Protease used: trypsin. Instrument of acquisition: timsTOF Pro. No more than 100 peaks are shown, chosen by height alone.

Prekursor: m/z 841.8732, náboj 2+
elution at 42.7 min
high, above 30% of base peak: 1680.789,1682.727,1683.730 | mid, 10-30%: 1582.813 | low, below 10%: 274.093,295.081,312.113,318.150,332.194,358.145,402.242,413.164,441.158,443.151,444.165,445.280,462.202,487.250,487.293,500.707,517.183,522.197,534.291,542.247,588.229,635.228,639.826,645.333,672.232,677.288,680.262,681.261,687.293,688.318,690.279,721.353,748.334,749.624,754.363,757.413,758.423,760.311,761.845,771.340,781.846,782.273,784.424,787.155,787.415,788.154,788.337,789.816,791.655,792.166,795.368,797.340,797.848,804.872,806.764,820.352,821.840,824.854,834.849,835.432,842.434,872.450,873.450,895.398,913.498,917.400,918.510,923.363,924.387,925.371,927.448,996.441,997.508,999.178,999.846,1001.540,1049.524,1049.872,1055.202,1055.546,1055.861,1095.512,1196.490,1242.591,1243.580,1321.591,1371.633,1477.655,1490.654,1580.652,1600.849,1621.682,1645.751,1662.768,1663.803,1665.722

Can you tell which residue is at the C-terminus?
That is lysine (K).

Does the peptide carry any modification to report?
Yes, it is modified: propionamide on C1 and propionamide on C9.

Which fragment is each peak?
precursor 1682.727 | precursor isotope 1683.730 | y9 996.441 | y5 487.250 | b5 687.293 | y10 1095.512 | b2 312.113 | b4 588.229 | b3 441.158 | y7 748.334 | b6 788.337 | y13-H2O 1490.654 | y8 895.398 | b9 1196.490 | y12 1371.633 | y11 1242.591 | b7-H2O 917.400 | a3 413.164

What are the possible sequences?
C(pam)HEFVTFSC(pam)PGADK
Confidence: secure, 99%
Alternative assignments: none

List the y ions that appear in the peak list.
y5, y7, y8, y9, y10, y11 and y12.

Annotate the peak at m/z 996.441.
The peak at m/z 996.441 is y9: the last 9 residues (TFSCPGADK), charge 1+.

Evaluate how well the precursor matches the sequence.
From the calculated m/z, 841.8687, an error of +5.3 ppm follows.